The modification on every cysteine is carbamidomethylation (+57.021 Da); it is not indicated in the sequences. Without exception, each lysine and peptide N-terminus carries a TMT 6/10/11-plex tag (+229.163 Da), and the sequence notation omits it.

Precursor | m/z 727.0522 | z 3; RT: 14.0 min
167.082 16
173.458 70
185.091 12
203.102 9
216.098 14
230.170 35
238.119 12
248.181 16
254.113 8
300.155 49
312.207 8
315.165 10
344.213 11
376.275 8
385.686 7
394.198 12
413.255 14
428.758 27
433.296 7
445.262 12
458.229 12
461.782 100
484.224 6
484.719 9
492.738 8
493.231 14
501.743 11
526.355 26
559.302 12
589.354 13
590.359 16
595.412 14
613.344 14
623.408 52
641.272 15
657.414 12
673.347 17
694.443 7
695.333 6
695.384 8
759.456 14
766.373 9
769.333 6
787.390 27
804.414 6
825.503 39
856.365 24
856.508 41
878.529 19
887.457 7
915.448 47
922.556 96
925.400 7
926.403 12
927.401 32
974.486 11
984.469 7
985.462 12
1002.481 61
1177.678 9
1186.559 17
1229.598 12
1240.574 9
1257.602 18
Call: NTNNNQSPSAPPAKPPS [0.99]
Chemical formula: C87[13C]8H153N25[15N]2O31 | Calculated monoisotopic mass: 2178.1435 Da | Explained intensity: 58% | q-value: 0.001 | Protein's organism: Homo sapiens | Neutral mass: 2178.135 Da | Order taken from the database: P8-S9, P12-A13, P16-S17
Peak identities:
- y2, 203.102
- y3, 300.155
- y4, 657.414
- y6, 825.503
- y6^2, 413.255
- y7, 922.556
- y7^2, 461.782
- y10, 1177.678
- b1, 344.213
- b2, 445.262
- b3, 559.302
- b4, 673.347
- b5, 787.390
- b6, 915.448
- b7, 1002.481
- b9, 1186.559
- b10, 1257.602
- y2-18, 185.091
- b7-18, 984.469
- b7-17, 985.462
- b10-17, 1240.574
- a6, 887.457
- a7, 974.486
- internal-TN, 216.098
- internal-PAK, 526.355
- internal-PPAK, 623.408
- intact tag, 230.170

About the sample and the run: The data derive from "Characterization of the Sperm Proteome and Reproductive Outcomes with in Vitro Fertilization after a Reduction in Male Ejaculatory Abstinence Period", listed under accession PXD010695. The sample material stems from Homo sapiens. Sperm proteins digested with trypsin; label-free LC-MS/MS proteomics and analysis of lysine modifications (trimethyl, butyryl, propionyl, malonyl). The sample: material: sperm from semen; clinical group: normal. The digestion used trypsin. The spectra come from Orbitrap Fusion, and fragmentation was by HCD.